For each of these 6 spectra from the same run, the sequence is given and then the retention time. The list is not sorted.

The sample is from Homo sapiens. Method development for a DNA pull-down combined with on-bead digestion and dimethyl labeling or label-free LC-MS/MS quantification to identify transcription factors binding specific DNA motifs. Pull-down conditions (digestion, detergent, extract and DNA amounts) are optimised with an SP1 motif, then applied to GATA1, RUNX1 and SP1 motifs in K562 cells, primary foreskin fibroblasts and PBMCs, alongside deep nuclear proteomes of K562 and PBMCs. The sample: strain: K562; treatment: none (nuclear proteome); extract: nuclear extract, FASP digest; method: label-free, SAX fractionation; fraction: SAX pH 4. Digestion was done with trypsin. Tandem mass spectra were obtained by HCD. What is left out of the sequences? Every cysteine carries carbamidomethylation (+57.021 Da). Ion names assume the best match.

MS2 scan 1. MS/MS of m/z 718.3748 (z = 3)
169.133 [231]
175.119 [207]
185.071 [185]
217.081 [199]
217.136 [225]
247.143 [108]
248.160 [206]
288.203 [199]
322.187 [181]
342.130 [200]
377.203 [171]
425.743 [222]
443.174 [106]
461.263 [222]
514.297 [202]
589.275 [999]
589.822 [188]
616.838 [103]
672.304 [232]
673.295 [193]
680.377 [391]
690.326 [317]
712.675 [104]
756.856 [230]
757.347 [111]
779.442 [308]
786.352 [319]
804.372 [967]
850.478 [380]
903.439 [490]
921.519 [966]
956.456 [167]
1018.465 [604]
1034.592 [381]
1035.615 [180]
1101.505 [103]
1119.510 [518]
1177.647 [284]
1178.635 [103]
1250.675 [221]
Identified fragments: 217.081 int TD | 247.143 int FV | 248.160 y2+ | 342.130 int PDE | 377.203 y3+ | 425.743 b7++ | 443.174 int TPDE | 461.263 b8++ | 589.275 y5+ | 616.838 b11-H2O++ | 673.295 y6-NH3+ | 680.377 b5+ | 690.326 y6+ | 779.442 b6+ | 786.352 y7-H2O+ | 804.372 y7+ | 850.478 b7+ | 903.439 y8+ | 921.519 b8+ | 1018.465 y9+ | 1034.592 b9+ | 1101.505 y10-H2O+ | 1119.510 y10+ | 1250.675 b11+
Sequences that fit:
1. KYLQFVAALTDVNTPDETK - 0.99
tR = 128.6 min

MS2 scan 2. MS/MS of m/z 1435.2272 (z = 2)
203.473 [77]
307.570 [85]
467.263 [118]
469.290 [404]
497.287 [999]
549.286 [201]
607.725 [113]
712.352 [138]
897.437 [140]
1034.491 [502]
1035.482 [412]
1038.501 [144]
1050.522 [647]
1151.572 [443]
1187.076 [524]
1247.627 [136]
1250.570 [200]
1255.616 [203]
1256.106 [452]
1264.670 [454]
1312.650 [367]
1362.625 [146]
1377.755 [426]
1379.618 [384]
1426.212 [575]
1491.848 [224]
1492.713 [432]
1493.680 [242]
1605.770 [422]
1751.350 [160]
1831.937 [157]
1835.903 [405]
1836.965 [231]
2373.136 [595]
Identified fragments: 469.290 a4+ | 497.287 b4+ | 549.286 y5+ | 712.352 y6+ | 897.437 y8+ | 1034.491 y9+ | 1038.501 b9+ | 1151.572 b10+ | 1187.076 y21++ | 1247.627 b11-NH3+ | 1250.570 y11+ | 1255.616 y22++ | 1264.670 b11+ | 1377.755 b12+ | 1379.618 y12+ | 1426.212 p-H2O++ | 1492.713 y13+ | 1605.770 y14+ | 1831.937 y16+ | 2373.136 y21+
Sequences that fit:
1. FVIHPESNNLIIIETDHNAYTEATK - 0.99
tR = 112.9 min

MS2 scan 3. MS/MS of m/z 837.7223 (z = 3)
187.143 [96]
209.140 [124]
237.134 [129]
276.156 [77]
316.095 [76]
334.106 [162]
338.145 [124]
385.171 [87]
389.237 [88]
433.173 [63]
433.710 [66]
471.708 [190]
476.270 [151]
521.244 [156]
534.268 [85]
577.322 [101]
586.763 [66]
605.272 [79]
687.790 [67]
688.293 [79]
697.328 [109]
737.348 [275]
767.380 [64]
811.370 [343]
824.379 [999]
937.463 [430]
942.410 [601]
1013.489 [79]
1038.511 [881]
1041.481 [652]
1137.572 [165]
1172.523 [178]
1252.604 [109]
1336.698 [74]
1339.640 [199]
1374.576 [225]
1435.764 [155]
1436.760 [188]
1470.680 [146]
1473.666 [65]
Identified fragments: 276.156 y2+ | 316.095 int MSD-H2O | 334.106 int MSD | 338.145 b3+ | 389.237 y3+ | 433.173 int VMSD | 471.708 b8++ | 476.270 y4+ | 521.244 b9++ | 534.268 b5+ | 577.322 y5+ | 586.763 b10++ | 605.272 int PVYNM | 687.790 b12++ | 688.293 b12++ isotope | 697.328 b6+ | 737.348 y6+ | 811.370 b7+ | 824.379 y7+ | 937.463 y8+ | 942.410 b8+ | 1013.489 a9+ | 1038.511 y9+ | 1041.481 b9+ | 1137.572 y10+ | 1172.523 b10+ | 1252.604 y11+ | 1339.640 y12+ | 1374.576 b12+ | 1470.680 y13+
Sequences that fit:
1. AEHPVYNMVMSDVTISCTSLEK - 0.99
tR = 127.4 min

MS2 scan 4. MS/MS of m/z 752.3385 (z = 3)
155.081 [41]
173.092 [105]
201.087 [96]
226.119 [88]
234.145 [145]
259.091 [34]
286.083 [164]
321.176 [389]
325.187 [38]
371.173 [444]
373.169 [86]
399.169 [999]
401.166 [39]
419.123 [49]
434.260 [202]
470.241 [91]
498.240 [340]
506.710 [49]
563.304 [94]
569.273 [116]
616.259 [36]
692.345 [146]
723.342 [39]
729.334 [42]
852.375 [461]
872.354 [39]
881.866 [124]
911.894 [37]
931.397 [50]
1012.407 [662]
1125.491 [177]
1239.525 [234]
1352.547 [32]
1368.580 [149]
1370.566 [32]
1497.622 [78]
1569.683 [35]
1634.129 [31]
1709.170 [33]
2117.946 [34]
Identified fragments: 155.081 int AT-H2O | 173.092 int AT | 201.087 int AE | 234.145 y2+ | 259.091 int EE | 321.176 y3+ | 373.169 int ATAE | 419.123 int CEE | 434.260 y4+ | 506.710 y8++ | 563.304 y5+ | 692.345 y6+ | 852.375 y7+ | 911.894 y16-NH3++ | 1012.407 y8+ | 1125.491 y9+ | 1239.525 y10+ | 1368.580 y11+ | 1497.622 y12+
Sequences that fit:
1. CAALVATAEENLCCEELSSK - 0.99
tR = 199.8 min

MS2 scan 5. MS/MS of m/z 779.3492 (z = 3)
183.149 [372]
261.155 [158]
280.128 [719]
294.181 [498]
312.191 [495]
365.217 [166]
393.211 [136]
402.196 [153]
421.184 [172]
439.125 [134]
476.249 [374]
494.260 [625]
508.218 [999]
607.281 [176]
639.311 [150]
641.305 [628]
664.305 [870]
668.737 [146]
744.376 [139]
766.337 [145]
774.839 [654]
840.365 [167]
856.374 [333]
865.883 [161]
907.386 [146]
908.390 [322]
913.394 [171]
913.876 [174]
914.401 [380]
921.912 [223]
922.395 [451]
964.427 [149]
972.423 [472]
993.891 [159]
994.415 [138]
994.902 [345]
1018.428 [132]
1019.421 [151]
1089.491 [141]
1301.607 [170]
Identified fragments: 261.155 y2+ | 280.128 b3+ | 294.181 int PLT-H2O | 312.191 int PLT | 365.217 a4+ | 393.211 b4+ | 421.184 y3+ | 476.249 b5-H2O+ | 494.260 b5+ | 508.218 y4+ | 607.281 y5+ | 639.311 b6-H2O+ | 664.305 y6+ | 840.365 y14++ | 856.374 b15-H2O++ | 907.386 y8+ | 913.394 y15-NH3++ | 921.912 y15++ | 972.423 y16++ | 1018.428 y9-NH3+ | 1301.607 b11+
Sequences that fit:
1. [Gln->pyro-Glu]-QAPLTYEKEEEQDQGVSCNK - 0.99
tR = 44.3 min

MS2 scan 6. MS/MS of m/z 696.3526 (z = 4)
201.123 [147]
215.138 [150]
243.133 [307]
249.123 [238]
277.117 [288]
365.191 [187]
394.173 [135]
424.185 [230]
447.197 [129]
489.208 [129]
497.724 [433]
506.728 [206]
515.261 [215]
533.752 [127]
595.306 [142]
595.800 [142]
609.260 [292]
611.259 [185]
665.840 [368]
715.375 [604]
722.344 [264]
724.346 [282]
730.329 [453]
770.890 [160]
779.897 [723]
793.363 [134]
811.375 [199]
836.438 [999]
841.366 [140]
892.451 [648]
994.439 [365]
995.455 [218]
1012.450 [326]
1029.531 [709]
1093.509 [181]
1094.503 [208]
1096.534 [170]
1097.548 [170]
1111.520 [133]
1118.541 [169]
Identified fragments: 201.123 int LS | 215.138 int TL | 243.133 int IE | 365.191 b3+ | 394.173 y3+ | 489.208 int LSQC | 497.724 b9-H2O++ | 506.728 b9++ | 515.261 y9++ | 609.260 y5+ | 611.259 b5+ | 665.840 y12++ | 715.375 y13++ | 722.344 y6+ | 724.346 b6+ | 770.890 y14-H2O++ | 779.897 y14++ | 793.363 b7-H2O+ | 811.375 b7+ | 836.438 y15++ | 892.451 y8+ | 994.439 b9-H2O+ | 1012.450 b9+ | 1093.509 b10-H2O+ | 1094.503 b10-NH3+ | 1111.520 b10+
Sequences that fit:
1. VQHMDLSNSVIEVSTLHGILSQCSK - 0.99
tR = 147.2 min